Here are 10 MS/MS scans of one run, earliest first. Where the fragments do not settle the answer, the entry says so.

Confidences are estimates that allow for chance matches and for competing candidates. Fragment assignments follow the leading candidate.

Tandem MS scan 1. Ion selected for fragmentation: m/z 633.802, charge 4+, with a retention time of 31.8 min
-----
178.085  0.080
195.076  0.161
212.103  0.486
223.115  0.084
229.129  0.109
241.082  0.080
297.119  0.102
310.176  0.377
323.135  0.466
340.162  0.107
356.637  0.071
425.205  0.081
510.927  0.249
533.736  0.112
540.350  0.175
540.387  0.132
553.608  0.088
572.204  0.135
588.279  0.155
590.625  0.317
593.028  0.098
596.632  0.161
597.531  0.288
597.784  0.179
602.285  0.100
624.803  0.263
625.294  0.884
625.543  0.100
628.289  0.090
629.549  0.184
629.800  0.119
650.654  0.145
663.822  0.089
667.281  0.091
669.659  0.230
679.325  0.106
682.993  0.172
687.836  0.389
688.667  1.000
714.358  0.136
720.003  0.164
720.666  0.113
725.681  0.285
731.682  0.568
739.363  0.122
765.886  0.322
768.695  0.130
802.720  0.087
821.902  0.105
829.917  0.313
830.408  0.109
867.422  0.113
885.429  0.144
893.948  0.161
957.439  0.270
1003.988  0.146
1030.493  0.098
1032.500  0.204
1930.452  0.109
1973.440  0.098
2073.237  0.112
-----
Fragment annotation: 195.08 b2-NH3, 212.10 b2, 323.14 b3-NH3, 340.16 b3, 510.93 y14 3+, 553.61 y15 3+, 629.55 precursor-NH3 4+, 629.80 precursor-NH3 4+ isotope, 650.65 y17 3+, 669.66 y18 3+, 679.33 y13-NH3 2+, 687.84 y13 2+, 688.67 y19 3+, 731.68 y20 3+, 739.36 y7, 765.89 y14 2+, 829.92 y15 2+, 867.42 y8, 885.43 y16-NH3 2+, 893.95 y16 2+, 1003.99 y18 2+, 1032.50 y19 2+
Suggested sequence: (+26.02)-QGQEGGYQQRPPGQQQGGHQQGR [0.70]
Precursor neutral mass: 2531.179 Da

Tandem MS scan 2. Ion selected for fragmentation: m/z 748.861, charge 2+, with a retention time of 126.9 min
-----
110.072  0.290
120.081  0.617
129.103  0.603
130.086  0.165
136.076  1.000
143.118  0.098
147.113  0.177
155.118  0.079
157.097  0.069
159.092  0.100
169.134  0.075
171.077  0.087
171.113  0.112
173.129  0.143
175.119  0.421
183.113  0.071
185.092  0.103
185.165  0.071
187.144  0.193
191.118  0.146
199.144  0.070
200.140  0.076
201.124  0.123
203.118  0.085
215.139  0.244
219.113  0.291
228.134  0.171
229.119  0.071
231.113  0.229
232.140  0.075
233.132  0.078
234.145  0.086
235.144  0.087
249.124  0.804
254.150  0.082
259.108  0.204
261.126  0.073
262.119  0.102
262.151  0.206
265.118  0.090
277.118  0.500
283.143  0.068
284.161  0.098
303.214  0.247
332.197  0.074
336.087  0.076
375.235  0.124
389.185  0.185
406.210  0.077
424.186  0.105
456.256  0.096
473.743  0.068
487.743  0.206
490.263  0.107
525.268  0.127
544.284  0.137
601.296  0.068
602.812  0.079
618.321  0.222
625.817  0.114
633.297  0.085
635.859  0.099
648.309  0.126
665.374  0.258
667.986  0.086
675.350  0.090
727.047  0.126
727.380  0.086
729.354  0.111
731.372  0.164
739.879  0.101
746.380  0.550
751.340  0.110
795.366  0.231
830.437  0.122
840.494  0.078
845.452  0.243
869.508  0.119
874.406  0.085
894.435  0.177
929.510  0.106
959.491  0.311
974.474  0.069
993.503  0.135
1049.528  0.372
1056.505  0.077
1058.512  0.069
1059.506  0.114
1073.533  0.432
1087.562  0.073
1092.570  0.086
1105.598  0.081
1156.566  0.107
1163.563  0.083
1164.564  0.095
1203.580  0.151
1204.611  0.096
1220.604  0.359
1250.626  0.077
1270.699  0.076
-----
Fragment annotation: 120.08 F immonium, 136.08 Y immonium, 173.13 internal IS-CO, 175.12 y1, 183.11 internal IS-H2O, 200.14 internal VQ-CO, 201.12 internal IS, 228.13 internal VQ, 229.12 internal DI, 249.12 a2, 259.11 b2-H2O, 262.12 internal FN, 262.15 y2, 277.12 b2, 375.24 y3, 424.19 b3, 490.26 y4, 601.30 y5-NH3, 618.32 y5, 729.35 y6-NH3, 746.38 y6, 751.34 b6, 845.45 y7, 959.49 y8, 1056.51 y9-NH3, 1073.53 y9, 1203.58 y10-NH3, 1220.60 y10
Suggested sequence: (+42.01)-AYFNNVQQDISR [0.80]
Precursor neutral mass: 1495.707 Da

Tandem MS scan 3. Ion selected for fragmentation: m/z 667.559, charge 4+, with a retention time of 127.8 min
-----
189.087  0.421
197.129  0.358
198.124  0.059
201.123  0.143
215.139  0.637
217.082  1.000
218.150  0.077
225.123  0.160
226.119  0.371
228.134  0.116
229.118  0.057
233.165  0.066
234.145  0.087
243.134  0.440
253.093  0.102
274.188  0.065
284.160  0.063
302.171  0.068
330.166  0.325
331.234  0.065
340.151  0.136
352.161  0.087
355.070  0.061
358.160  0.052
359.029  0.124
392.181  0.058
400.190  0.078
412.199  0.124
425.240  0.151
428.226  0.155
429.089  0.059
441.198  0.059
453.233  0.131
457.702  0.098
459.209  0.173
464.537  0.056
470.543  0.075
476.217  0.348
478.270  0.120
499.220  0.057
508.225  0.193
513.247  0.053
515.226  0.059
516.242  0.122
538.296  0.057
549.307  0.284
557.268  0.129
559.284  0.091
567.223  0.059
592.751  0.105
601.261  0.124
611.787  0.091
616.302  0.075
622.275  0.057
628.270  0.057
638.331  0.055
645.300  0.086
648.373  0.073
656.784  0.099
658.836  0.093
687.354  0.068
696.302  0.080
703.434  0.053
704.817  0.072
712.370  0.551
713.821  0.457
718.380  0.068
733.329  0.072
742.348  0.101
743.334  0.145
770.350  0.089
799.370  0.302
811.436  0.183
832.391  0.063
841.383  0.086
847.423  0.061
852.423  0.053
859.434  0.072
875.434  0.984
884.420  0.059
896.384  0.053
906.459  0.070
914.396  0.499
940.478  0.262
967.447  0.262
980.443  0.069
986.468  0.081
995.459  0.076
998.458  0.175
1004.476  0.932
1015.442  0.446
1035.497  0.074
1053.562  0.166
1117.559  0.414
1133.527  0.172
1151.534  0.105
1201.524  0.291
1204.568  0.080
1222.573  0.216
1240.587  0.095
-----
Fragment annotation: 215.14 a2, 225.12 b2-H2O, 234.15 y2, 243.13 b2, 330.17 a3, 340.15 b3-H2O, 352.16 internal VHD, 358.16 b3, 392.18 internal DLY, 400.19 y8 2+, 412.20 internal PQW, 428.23 y4, 453.23 b4-H2O, 457.70 y9 2+, 476.22 y13 3+, 499.22 y10-H2O 2+, 508.23 y10 2+, 513.25 internal PQWT, 515.23 internal YVHD, 557.27 y5, 592.75 y11-NH3 2+, 601.26 y11 2+, 611.79 b11-H2O 2+, 616.30 b5-H2O, 628.27 internal PQWTN(+0.98), 656.78 y12-NH3 2+, 704.82 y13-H2O 2+, 713.82 y13 2+, 742.35 y7, 799.37 y8, 841.38 y16 2+, 852.42 b7-H2O, 896.38 y9-H2O, 914.40 y9, 967.45 b8-H2O, 1015.44 y10, 1151.53 b10-H2O, 1201.52 y11, 1222.57 b11-H2O, 1240.59 b11
Suggested sequence: EIDLYVHDPSAPQWTN(+0.98)GGQEGHSK as its M+1 isotope [0.90]
Precursor neutral mass: 2666.207 Da (M+1 peak)

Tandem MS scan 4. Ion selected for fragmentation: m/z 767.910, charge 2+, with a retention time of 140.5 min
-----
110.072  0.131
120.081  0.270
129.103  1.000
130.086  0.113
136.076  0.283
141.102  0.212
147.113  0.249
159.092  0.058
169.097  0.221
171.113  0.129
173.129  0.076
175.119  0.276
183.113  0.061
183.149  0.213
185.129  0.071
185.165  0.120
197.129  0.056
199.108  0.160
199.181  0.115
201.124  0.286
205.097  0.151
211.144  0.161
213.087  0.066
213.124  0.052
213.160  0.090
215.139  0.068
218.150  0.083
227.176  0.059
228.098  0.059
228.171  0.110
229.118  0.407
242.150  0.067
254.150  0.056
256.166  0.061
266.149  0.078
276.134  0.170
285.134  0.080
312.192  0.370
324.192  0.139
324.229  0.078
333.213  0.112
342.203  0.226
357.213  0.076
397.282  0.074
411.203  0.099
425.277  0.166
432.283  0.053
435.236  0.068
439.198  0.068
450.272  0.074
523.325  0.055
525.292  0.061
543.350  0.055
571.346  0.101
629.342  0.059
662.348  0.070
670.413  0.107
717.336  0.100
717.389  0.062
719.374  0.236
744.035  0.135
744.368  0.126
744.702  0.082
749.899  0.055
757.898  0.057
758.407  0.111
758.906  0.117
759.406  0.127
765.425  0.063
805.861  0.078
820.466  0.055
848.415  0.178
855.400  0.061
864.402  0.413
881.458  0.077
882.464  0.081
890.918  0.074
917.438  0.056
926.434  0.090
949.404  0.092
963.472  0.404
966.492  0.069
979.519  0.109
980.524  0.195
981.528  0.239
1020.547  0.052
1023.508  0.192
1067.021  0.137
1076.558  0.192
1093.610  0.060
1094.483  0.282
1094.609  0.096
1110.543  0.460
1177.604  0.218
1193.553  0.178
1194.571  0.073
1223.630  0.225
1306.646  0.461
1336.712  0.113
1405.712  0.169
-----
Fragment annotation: 120.08 F immonium, 175.12 y1, 211.14 b2-NH3, 228.17 b2, 357.21 b3, 543.35 a5, 571.35 b5, 670.41 b6, 717.34 y5, 758.41 precursor-H2O 2+, 758.91 precursor-H2O 2+ isotope, 759.41 precursor-H2O 2+ 2nd isotope, 864.40 y6, 963.47 y7, 1076.56 y8, 1177.60 y9, 1306.65 y10, 1405.71 y11
Suggested sequence: KVETLVFSC(+125.05)VQR as its M+1 isotope [0.99]
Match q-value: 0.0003
Precursor neutral mass: 1533.805 Da (M+1 peak)

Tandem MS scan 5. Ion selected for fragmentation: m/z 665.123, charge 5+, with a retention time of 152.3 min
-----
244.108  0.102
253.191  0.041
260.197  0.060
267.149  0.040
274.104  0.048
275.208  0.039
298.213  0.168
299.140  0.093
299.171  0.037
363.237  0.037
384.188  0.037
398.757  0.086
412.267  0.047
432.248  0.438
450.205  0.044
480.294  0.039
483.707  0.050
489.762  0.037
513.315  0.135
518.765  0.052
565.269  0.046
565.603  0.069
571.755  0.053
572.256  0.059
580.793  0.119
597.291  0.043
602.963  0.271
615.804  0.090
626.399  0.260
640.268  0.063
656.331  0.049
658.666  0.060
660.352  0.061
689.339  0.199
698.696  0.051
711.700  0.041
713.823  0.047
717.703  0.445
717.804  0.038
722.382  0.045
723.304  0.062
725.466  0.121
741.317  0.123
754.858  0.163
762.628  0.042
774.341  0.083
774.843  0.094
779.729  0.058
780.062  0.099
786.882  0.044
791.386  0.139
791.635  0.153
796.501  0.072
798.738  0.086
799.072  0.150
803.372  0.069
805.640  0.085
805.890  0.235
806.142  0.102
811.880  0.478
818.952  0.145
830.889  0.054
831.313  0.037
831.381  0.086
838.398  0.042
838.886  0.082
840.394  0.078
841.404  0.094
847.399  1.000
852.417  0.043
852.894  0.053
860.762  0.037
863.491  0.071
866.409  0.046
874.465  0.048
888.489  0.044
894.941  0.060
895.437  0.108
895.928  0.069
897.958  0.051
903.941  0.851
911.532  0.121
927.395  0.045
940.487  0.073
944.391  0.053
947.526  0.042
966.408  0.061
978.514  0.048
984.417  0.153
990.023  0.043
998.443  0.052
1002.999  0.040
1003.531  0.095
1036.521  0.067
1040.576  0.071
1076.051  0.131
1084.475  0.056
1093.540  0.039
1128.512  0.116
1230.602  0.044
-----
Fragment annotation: 274.10 b3, 275.21 y2, 363.24 y6 2+, 398.76 y7 2+, 412.27 y3, 480.29 internal ITHK, 483.71 b10-H2O 2+, 513.32 y4, 626.40 y5, 640.27 b7, 660.35 y17 3+, 698.70 y18 3+, 717.70 y19 3+, 725.47 y6, 741.32 b8, 779.73 y20 3+, 780.06 y20 3+ isotope, 796.50 y7, 798.74 y21 3+, 799.07 y21 3+ isotope, 818.95 y14 2+, 860.76 y22 3+, 874.47 y15-NH3 2+, 911.53 y8, 927.40 b9, 940.49 y16 2+, 966.41 b10-H2O, 984.42 b10, 990.02 y17 2+, 1040.58 y9, 1076.05 y19 2+, 1084.48 b20 2+
Suggested sequence: TGDGTHATWGWGDVDQPKEEIEDAVITHKK as its M+1 isotope [0.99]
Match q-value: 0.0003
Organism: Drosophila melanogaster
Precursor neutral mass: 3320.579 Da (M+1 peak)

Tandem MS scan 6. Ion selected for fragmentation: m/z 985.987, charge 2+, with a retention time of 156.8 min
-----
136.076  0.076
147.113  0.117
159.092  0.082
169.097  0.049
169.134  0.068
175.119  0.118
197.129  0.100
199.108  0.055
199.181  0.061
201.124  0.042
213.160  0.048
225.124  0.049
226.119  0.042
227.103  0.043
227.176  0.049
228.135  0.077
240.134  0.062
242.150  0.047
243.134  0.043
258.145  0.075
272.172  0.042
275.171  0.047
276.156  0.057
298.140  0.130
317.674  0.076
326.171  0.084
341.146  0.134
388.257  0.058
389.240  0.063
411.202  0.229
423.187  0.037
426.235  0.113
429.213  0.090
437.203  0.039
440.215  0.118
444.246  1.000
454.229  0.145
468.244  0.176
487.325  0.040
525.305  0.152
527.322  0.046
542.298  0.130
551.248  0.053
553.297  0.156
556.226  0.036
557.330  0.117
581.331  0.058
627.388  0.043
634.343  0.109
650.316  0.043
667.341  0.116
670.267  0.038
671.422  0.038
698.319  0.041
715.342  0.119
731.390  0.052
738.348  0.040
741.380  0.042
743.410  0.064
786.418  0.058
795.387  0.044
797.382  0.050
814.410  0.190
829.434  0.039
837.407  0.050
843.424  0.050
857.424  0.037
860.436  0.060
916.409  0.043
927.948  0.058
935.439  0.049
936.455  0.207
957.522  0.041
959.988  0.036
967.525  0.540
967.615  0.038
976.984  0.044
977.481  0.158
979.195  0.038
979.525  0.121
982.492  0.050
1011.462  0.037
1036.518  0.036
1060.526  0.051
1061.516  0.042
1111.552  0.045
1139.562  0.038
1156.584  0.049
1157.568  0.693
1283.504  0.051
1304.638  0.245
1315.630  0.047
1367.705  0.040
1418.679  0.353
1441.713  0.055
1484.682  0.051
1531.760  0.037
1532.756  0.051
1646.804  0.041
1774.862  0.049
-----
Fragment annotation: 147.11 y1, 169.13 a2, 197.13 b2, 258.15 y2-NH3, 275.17 y2, 298.14 internal PAE, 326.17 b3, 341.15 internal PEN, 388.26 y3, 423.19 b4-NH3, 440.22 b4, 454.23 internal PENI, 487.33 y4, 525.31 a5, 553.30 b5, 556.23 internal PAEEE, 650.32 b6-NH3, 667.34 b6, 715.34 internal PENINF, 731.39 y6, 786.42 a7, 797.38 b7-NH3, 814.41 b7, 860.44 y7, 927.95 y16-NH3 2+, 936.46 y16 2+, 976.98 precursor-H2O 2+, 977.48 precursor-NH3 2+, 982.49 b9, 1060.53 y9, 1111.55 b10, 1139.56 y10-H2O, 1157.57 y10, 1304.64 y11, 1418.68 y12, 1531.76 y13, 1532.76 y13 isotope, 1774.86 y15
Suggested sequence: VPENINFPAEEEN(+0.98)VLQK [0.85]; else VPENINFPAEEENVLQ(+0.98)K [0.10]
Same sequence; the site is what is uncertain.
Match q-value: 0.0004
Organism: Drosophila melanogaster
Precursor neutral mass: 1969.959 Da

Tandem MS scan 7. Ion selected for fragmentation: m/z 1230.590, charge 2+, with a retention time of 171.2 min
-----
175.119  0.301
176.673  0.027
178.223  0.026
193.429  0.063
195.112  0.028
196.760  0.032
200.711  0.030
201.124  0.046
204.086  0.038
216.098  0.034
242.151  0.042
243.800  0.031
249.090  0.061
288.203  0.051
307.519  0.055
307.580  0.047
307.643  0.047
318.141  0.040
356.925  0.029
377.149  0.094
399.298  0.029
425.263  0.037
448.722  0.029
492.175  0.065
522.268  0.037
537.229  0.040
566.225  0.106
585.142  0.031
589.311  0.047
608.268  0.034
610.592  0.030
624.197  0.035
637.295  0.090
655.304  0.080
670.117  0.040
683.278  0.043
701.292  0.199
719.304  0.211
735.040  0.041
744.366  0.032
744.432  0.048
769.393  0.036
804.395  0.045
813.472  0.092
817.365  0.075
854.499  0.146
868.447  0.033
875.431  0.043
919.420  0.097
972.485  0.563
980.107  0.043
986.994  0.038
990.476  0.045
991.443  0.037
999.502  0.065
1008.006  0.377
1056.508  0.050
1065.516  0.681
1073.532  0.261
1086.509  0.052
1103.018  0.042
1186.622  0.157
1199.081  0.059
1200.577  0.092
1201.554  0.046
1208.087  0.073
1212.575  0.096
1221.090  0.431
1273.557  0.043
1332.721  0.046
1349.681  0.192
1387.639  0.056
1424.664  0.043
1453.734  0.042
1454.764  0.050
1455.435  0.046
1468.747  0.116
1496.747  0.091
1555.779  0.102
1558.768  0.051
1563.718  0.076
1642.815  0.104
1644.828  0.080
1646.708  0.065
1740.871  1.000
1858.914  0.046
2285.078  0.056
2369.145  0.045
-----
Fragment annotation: 175.12 y1, 288.20 y2, 425.26 y3, 769.39 y12-H2O 2+, 813.47 y6, 817.37 b7, 991.44 b9, 999.50 y16-NH3 2+, 1008.01 y16 2+, 1056.51 y17-H2O 2+, 1065.52 y17 2+, 1086.51 b18 2+, 1221.09 precursor-H2O 2+, 1468.75 y11, 1555.78 y12, 1642.82 y13, 1646.71 b14, 1858.91 y15, 2285.08 b19
Suggested sequence: LTDDRSESSLSYYEFLQHIR as its M+1 isotope [0.90]
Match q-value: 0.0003
Precursor neutral mass: 2459.165 Da (M+1 peak)

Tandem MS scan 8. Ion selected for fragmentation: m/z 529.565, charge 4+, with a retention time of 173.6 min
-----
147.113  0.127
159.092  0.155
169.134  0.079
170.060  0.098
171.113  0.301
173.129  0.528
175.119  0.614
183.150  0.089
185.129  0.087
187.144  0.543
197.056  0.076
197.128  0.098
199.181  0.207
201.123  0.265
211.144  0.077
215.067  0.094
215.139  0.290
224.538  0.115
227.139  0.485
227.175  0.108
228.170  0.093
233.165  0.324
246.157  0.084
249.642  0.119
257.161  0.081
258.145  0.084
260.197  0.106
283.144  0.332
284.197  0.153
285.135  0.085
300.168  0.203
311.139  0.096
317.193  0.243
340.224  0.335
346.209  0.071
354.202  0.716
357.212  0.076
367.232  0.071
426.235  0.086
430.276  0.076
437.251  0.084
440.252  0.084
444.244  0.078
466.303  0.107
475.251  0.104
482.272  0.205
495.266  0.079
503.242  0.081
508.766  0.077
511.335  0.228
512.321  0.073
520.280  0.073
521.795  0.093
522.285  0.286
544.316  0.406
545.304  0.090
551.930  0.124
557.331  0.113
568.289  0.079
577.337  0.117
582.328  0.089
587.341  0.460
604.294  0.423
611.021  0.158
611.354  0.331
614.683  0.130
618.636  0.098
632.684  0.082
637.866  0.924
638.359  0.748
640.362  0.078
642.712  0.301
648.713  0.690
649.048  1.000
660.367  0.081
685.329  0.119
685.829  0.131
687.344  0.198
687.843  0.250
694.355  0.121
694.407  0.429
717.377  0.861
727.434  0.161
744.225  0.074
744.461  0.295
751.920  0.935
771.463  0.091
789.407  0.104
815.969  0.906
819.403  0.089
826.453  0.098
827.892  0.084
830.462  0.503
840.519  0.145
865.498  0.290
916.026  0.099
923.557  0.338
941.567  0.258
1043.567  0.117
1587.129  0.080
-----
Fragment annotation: 171.11 b2, 173.13 internal TV-CO, 175.12 y1, 183.15 internal IP-CO, 187.14 internal LT-CO, 197.13 internal LT-H2O, 199.18 internal LL-CO, 201.12 internal TV, 211.14 internal IP, 215.14 internal LT, 227.18 internal LL, 228.17 internal VK, 257.16 y2-NH3, 284.20 b3, 354.20 y8 3+, 357.21 internal KDI, 367.23 b4-H2O, 437.25 y3, 444.24 internal TVKD, 466.30 b5-H2O, 482.27 y7 2+, 521.80 y8-H2O 2+, 522.29 y8-NH3 2+, 544.32 y13 3+, 577.34 y14 3+, 587.34 y9 2+, 611.02 y15 3+, 611.35 y15 3+ isotope, 637.87 y10 2+, 648.71 y16 3+, 649.05 y16 3+ isotope, 694.36 y5, 694.41 y11 2+, 727.43 b7, 751.92 y12 2+, 815.97 y13 2+, 840.52 b8, 865.50 y14 2+, 916.03 y15 2+, 923.56 b9-H2O, 941.57 b9, 1043.57 y8-NH3
Suggested sequence: GLLTVKDITIPLRQEYVR as its M+1 isotope [0.99]
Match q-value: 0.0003
Organism: Drosophila melanogaster
Precursor neutral mass: 2114.231 Da (M+1 peak)

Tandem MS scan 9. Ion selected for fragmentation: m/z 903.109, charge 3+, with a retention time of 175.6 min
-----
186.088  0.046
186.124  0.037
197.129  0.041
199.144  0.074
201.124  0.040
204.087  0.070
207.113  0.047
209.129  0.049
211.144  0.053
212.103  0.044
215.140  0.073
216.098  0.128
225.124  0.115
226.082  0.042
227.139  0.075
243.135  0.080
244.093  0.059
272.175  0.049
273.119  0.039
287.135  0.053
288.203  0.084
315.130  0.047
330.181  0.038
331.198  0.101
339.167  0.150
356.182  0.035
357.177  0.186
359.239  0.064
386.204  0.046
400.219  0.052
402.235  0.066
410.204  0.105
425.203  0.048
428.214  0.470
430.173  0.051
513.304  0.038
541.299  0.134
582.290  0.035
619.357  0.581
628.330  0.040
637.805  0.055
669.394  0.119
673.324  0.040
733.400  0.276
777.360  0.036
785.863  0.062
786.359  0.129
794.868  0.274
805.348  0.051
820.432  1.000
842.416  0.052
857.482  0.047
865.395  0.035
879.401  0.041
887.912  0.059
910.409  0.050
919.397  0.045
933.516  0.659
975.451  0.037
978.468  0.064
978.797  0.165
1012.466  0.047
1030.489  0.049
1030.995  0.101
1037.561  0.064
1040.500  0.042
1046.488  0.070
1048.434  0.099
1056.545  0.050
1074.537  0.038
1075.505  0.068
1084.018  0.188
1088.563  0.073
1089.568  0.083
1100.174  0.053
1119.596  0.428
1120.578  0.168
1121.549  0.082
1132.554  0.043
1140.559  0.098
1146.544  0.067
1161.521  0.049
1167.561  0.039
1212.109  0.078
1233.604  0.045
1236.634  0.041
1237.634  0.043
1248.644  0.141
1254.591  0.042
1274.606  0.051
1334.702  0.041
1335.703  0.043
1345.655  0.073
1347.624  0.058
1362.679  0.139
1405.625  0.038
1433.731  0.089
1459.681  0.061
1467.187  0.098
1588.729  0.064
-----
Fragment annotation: 186.09 internal NA, 201.12 internal IS, 212.10 internal NP, 215.14 a2, 216.10 internal NE-CO, 225.12 b2-H2O, 226.08 internal NE-H2O, 243.14 b2, 244.09 internal NE, 273.12 internal SNA, 288.20 y2, 315.13 internal ANE, 339.17 b3-H2O, 357.18 b3, 359.24 y3, 386.20 internal SNAI, 400.22 a4, 410.20 b4-H2O, 428.21 b4, 430.17 internal NEW, 513.30 a5, 541.30 b5, 619.36 y5, 628.33 b6, 637.81 b11 2+, 673.32 b12 2+, 733.40 y6, 785.86 b14-H2O 2+, 786.36 b14-NH3 2+, 794.87 b14 2+, 820.43 y7, 879.40 b15-NH3 2+, 887.91 b15 2+, 933.52 y8, 1040.50 y17 2+, 1075.51 y18-NH3 2+, 1084.02 y18 2+, 1119.60 y9, 1140.56 y19 2+, 1146.54 b10, 1167.56 y20-NH3 2+, 1248.64 y10, 1274.61 b11, 1345.66 b12, 1362.68 y11, 1433.73 y12, 1459.68 b13, 1588.73 b14
Suggested sequence: (+42.01)-LSNAISNKM(+15.99)EQANEWLSNPYALR [0.80]
Precursor neutral mass: 2706.305 Da

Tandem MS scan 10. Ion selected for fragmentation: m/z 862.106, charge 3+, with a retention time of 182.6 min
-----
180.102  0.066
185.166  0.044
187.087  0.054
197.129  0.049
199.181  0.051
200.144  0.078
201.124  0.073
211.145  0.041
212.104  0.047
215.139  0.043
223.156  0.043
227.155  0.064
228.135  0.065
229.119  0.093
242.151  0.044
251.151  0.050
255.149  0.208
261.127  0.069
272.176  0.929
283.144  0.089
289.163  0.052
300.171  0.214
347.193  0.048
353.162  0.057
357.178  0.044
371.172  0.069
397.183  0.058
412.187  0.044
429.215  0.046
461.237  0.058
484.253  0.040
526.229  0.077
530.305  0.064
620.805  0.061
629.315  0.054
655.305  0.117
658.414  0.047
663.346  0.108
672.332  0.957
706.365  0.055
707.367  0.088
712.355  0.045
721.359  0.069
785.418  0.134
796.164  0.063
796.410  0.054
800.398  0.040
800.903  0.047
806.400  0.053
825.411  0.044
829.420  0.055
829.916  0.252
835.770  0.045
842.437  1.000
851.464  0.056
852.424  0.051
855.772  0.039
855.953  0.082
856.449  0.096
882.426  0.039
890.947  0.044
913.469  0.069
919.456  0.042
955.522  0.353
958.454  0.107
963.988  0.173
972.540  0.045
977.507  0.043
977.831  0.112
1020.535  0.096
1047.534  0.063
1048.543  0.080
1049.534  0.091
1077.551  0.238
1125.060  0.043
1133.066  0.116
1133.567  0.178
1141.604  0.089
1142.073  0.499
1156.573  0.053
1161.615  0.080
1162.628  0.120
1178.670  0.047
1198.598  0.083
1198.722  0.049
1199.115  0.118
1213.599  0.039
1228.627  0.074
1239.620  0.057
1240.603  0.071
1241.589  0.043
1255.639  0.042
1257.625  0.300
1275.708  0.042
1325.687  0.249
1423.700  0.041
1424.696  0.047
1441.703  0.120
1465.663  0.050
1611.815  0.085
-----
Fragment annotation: 197.13 internal LT-H2O, 211.15 internal LP, 212.10 internal PN, 215.14 internal LT, 228.14 internal NL, 272.18 a2, 300.17 b2, 347.19 y3, 353.16 internal PSW-H2O, 357.18 internal IEN, 371.17 internal PSW, 397.18 internal PNNA, 429.22 b3, 461.24 y4, 484.25 internal PSWL, 526.23 b4-NH3, 620.81 b10-NH3 2+, 629.32 b10 2+, 655.31 y6-NH3, 663.35 y12 2+, 672.33 y6, 712.36 b12-H2O 2+, 721.36 b12 2+, 785.42 y7, 825.41 y8-NH3, 842.44 y8, 855.77 precursor-NH3 3+, 855.95 y15 2+, 856.45 y15 2+ isotope, 890.95 b15-NH3 2+, 913.47 y16 2+, 955.52 y9, 963.99 y17 2+, 1020.54 y18 2+, 1077.55 y19 2+, 1133.07 y20-H2O 2+, 1133.57 y20-NH3 2+, 1141.60 y10, 1142.07 y20 2+, 1156.57 b9, 1228.63 y11, 1239.62 b10-H2O, 1240.60 b10-NH3, 1257.63 b10, 1325.69 y12, 1423.70 b12-H2O, 1424.70 b12-NH3, 1441.70 b12
Suggested sequence: WIENLTDRQTPSWLGLPNNAEK as its M+2 isotope [0.99]
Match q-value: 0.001
Organism: Drosophila melanogaster
Precursor neutral mass: 2583.296 Da (M+2 peak)

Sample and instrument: Source organism: Drosophila melanogaster. Conditions of this sample: strain: S2R+; material: cells; genotype: control knockdown (lacZ dsRNA). The protease here was trypsin. The mass spectrometer used was Q Exactive Plus, with HCD as the fragmentation method.